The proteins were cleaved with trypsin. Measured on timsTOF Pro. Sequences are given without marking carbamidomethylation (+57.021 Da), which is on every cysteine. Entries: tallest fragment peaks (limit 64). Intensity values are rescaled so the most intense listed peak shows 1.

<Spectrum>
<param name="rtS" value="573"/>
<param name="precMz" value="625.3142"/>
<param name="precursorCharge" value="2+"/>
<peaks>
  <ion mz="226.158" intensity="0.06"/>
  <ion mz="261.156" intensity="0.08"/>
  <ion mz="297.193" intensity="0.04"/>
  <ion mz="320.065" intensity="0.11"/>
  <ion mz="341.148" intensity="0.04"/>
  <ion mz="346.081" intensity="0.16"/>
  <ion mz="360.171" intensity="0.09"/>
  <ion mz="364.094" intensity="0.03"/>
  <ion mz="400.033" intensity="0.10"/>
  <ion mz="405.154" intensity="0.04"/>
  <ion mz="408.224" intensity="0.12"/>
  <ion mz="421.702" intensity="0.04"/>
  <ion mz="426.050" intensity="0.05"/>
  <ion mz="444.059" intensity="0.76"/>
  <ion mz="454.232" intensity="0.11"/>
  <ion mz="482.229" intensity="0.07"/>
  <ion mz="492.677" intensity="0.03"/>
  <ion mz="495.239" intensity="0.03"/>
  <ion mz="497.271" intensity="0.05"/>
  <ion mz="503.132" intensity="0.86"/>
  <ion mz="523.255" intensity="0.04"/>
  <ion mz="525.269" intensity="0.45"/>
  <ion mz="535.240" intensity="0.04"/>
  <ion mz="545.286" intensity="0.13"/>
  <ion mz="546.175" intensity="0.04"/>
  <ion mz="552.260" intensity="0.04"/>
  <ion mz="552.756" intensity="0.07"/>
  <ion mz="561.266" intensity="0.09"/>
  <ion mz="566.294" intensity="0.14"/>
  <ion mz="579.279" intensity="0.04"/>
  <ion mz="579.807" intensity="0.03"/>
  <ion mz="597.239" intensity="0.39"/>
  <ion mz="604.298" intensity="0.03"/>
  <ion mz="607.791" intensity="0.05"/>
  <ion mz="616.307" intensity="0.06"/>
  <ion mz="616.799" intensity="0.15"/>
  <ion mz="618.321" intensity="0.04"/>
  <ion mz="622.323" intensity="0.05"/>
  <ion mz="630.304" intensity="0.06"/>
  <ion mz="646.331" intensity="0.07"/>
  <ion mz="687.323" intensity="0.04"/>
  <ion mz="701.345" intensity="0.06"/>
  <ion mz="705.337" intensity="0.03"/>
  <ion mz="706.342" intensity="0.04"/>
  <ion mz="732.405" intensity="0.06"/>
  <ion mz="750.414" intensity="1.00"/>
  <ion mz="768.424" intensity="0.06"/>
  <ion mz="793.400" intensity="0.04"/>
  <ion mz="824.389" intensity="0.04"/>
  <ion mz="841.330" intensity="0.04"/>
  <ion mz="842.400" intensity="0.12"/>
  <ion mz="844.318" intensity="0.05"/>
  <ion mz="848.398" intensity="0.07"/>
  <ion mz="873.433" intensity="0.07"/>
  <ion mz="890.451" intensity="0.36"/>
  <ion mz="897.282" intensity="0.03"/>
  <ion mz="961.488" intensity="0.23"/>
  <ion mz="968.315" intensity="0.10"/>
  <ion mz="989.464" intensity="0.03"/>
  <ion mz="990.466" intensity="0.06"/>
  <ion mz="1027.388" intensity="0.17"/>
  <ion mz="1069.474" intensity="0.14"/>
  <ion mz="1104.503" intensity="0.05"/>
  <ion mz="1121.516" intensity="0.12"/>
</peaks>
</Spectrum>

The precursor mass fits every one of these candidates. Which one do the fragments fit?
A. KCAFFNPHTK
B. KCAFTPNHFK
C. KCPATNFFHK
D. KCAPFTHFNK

D: KCAPFTHFNK. Series b and y, matched ions: 6 for A, 8 for B, 5 for C and 17 for D.

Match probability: 99%
Fragment matches: 261.156 y2; 360.171 b3; 408.224 y3; 421.702 b7 2+; 495.239 b8 2+; 545.286 y4; 552.260 b9 2+; 552.756 y9-NH3 2+; 561.266 y9 2+; 604.298 b5; 616.307 p-H2O 2+; 616.799 p-NH3 2+; 630.304 internal PFTHF; 646.331 y5; 687.323 b6-H2O; 705.337 b6; 793.400 y6; 824.389 b7-H2O; 842.400 b7; 873.433 y7-NH3; 890.451 y7; 961.488 y8; 989.464 b8; 1104.503 y9-NH3; 1121.516 y9